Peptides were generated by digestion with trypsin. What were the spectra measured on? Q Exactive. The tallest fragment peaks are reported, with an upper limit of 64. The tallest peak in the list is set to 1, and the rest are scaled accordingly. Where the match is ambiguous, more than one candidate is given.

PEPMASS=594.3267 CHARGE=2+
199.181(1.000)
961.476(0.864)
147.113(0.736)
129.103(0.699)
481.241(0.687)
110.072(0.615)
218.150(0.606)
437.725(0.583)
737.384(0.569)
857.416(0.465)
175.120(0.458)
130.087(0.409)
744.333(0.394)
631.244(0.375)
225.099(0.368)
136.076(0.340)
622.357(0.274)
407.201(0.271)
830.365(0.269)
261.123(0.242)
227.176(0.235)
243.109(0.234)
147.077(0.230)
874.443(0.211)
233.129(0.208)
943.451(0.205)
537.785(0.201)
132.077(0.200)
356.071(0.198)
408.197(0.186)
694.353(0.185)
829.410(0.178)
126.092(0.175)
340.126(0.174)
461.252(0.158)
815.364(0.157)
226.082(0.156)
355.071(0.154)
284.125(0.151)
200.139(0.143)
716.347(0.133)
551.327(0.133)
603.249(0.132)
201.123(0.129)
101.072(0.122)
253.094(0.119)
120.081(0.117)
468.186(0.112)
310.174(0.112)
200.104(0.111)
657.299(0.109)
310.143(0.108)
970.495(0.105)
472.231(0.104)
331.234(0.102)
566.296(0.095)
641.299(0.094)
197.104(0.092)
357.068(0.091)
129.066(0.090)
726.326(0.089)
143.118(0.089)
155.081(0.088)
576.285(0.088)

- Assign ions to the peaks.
  y1 147.113 | y2 218.150 | y3 331.234 | y6 622.357 | y7 737.384 | y8 874.443 | y8(2+) 437.725 | y9 961.476 | y9(2+) 481.241 | y10(2+) 537.785 | b2 227.176 | b5 566.296 | b7 694.353 | b8 857.416 | b9 970.495 | y1-H2O 129.103 | y1-NH3 130.087 | y2-H2O 200.139 | y2-NH3 201.123 | a2 199.181 | int. AG-CO 101.072 | int. AG 129.066 | int. SH-CO 197.104 | int. SH 225.099 | int. HD 253.094 | int. SHD 340.126 | imm(H) 110.072 | imm(Y) 136.076

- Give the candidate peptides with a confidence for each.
  IISHDAGYIAK [very strong, 99%]